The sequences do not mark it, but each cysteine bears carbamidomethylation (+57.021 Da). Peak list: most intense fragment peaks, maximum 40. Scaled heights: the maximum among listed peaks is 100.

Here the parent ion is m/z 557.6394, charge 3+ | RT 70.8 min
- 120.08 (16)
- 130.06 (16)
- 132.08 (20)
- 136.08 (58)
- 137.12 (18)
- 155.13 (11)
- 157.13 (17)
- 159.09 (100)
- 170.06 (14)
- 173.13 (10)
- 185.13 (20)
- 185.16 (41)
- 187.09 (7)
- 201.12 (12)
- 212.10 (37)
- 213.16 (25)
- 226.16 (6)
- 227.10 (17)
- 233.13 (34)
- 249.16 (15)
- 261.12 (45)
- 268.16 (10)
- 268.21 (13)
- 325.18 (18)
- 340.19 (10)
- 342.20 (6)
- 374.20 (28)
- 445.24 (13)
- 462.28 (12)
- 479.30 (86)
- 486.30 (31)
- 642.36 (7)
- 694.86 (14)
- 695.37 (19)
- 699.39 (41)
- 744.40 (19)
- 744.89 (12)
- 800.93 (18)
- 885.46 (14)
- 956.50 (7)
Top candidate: IVEPYIAWGYPNLK(+8) (confidence 0.99)
Molecular formula: C76[13C]6H119N15[15N]2O20
Error: +0.3 ppm
Matched intensity: 73%
Cleavages seen: 9 of 13
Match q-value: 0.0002
Protein: Large ribosomal subunit protein uL30 (RPL7, P18124)
Position in protein: 135-148
Protein's organism: Homo sapiens
Measured neutral mass: 1669.896 Da
Order not shown by the fragments: I1-V2, P4-I6, P11-N12
Ions assigned: 136.08 (immonium Y), 137.12 (y1-H2O), 155.13 (y1), 157.13 (int. IA-CO), 159.09 (immonium W), 185.13 (int. IA), 185.16 (a2), 212.10 (int. PN), 213.16 (b2), 227.10 (int. EP), 233.13 (int. PY-CO), 261.12 (int. PY), 268.21 (y2), 325.18 (int. PNL), 342.20 (b3), 374.20 (int. PYI), 445.24 (int. PYIA), 462.28 (y4-NH3), 479.30 (y4), 642.36 (y5), 699.39 (y6), 885.46 (y7), 956.50 (y8)

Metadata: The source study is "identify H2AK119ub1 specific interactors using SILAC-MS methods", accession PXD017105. Biological source: Homo sapiens. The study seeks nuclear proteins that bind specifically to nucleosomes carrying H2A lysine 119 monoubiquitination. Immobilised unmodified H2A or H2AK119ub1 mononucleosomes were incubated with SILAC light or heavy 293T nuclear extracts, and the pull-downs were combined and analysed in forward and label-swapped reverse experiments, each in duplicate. The sample: strain: HEK293T; material: nuclear extract pull-down; extract: mononucleosome pull-down, in-gel digest; bait: H2AK119ub1 mononucleosome and unmodified H2A mononucleosome mixed. Enzymatic digestion was performed using trypsin. The fragmentation method was HCD, and the measurements were made on Q Exactive.